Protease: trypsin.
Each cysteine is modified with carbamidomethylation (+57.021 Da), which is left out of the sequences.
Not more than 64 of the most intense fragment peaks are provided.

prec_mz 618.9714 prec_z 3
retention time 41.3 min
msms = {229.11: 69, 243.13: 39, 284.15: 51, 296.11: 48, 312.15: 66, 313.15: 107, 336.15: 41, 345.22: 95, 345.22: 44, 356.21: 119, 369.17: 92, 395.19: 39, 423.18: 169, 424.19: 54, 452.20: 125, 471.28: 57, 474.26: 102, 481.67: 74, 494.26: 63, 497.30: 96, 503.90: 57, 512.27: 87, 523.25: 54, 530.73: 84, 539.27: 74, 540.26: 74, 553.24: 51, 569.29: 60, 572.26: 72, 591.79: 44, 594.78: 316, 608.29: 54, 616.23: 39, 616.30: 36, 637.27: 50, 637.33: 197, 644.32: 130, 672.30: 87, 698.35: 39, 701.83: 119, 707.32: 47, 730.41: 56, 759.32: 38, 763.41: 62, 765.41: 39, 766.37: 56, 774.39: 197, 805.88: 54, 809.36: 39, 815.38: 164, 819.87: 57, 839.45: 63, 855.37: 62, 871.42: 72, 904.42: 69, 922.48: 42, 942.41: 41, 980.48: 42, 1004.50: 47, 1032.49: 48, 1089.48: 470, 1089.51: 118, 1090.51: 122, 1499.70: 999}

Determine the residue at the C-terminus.
Arginine (R).

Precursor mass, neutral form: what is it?
Computed: 1853.892 Da. Method: (m/z − 1.00728) × 3.

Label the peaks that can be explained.
312.15 -> internal PDV | 345.22 -> y3 | 474.26 -> y4 | 594.78 -> y10^2+ | 637.33 -> y5 | 644.32 -> y11^2+ | 701.83 -> y12^2+ | 774.39 -> y6 | 805.88 -> y14-H2O^2+ | 871.42 -> y15^2+ | 1032.49 -> y8 | 1089.51 -> y9 | 1090.51 -> y9 iso1 | 1499.70 -> y13

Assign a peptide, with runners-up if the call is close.
ILEPDVVGEEHYEVAR (confidence 0.99)

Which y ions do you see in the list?
y3, y4, y5, y6, y8, y9, y10, y11, y12, y13 and y15.

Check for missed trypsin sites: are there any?
None present.

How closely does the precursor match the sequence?
Using the theoretical m/z of 618.9793, one obtains an error of -12.7 ppm.

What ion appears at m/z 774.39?
The peak at m/z 774.39 is assigned to y6, which represents the last 6 residues (HYEVAR), charge 1+.